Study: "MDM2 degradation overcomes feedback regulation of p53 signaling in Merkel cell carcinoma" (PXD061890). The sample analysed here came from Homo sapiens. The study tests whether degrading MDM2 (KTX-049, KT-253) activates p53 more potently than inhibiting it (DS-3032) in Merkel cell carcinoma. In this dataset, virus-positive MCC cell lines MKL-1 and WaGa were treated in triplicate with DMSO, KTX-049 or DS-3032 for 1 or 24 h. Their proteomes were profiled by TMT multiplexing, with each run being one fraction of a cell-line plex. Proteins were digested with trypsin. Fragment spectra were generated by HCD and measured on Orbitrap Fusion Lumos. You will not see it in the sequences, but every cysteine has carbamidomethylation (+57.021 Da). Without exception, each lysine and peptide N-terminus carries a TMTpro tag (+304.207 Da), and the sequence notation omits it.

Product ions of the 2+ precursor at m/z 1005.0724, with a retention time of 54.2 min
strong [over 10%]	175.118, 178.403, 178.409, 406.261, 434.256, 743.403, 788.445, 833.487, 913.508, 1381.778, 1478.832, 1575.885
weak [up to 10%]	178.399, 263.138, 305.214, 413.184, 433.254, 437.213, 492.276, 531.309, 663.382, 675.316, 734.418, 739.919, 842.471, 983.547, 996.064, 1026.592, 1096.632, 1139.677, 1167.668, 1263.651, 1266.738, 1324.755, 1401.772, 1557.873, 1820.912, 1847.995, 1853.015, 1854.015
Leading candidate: EPPGGQLLAVPAVSVDR [0.99]
Share of listed intensity explained: 68%; Cleavages seen: 10 of 16; From protein: CDK2-associated and cullin domain-containing protein 1 (CACUL1, Q86Y37); Position in protein: 51-67; Measured neutral mass: 2008.130 Da; Order not shown by the fragments: G5-Q6, P11-D16
Interpreted peaks:
  175.118 y1
  305.214 cleaved tag
  406.261 a1
  434.256 b1
  437.213 int. PPGGQ
  531.309 b2
  739.919 y15^2
  743.403 y7
  788.445 y16^2
  842.471 y8
  913.508 y9
  983.547 b7
  996.064 precursor-H2O^2
  1026.592 y10
  1096.632 b8
  1139.677 y11
  1167.668 b9
  1266.738 b10
  1324.755 y13
  1381.778 y14
  1478.832 y15
  1557.873 y16-H2O
  1575.885 y16